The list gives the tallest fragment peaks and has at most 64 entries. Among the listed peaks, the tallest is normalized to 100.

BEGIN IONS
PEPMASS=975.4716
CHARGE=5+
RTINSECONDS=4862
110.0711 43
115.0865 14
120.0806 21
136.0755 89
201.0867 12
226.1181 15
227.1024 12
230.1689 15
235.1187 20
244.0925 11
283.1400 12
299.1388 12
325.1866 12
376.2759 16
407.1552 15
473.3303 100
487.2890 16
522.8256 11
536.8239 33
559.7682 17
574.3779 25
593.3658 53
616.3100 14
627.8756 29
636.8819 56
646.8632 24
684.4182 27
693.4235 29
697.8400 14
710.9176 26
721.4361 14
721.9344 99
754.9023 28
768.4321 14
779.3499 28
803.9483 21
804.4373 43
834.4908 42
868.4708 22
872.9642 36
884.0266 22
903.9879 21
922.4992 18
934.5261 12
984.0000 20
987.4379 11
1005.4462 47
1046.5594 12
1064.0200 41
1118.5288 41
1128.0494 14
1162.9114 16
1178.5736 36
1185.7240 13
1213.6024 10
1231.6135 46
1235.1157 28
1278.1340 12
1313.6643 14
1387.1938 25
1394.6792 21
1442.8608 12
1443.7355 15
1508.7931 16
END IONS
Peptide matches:
  HPYFYAPELLYYAEQYNEILTQC(+57.02)C(+57.02)AEADK(+229.16)ESC(+57.02)LTPK(+229.16): almost certain, 99%
Mods: carbamidomethylation on C23, carbamidomethylation on C24, a TMT 6/10/11-plex tag on K29, carbamidomethylation on C32 and a TMT 6/10/11-plex tag on K36
Formula: C214[13C]8H328N48[15N]2O67S3
Precursor error: +1.0 ppm
Explained intensity: 53%
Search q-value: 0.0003
Source protein: Albumin (Alb, P07724)
Residues: 170-205
Species: Mus musculus
Neutral mass: 4872.322 Da
Peak labels: 110.0711 (Imm-H); 120.0806 (Imm-F); 136.0755 (Imm-Y); 201.0867 (internal-AE); 227.1024 (internal-PE); 230.1689 (whole tag); 235.1187 (b2+); 244.0925 (internal-NE); 376.2759 (y1+); 407.1552 (internal-YNE); 473.3303 (y2+); 559.7682 (b9++); 574.3779 (y3+); 616.3100 (b10++); 697.8400 (b11++); 710.9176 (y8++); 768.4321 (y9++); 779.3499 (b6+); 803.9483 (y10++); 868.4708 (y11++); 903.9879 (y12++); 934.5261 (y6+); 984.0000 (y13++); 987.4379 (b8-H2O+); 1005.4462 (b8+); 1064.0200 (y14++); 1118.5288 (b9+); 1128.0494 (y15++); 1178.5736 (y16++); 1213.6024 (b10-H2O+); 1231.6135 (b10+); 1235.1157 (y17++); 1394.6792 (b11+)

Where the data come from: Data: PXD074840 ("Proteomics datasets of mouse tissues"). This sample is of Mus musculus origin. Recorded for this sample: strain: C57BL/6N; sex: male and female mixed in TMT set. Protein cleavage by trypsin. Spectra were acquired by HCD fragmentation; the instrument was Orbitrap Exploris 240.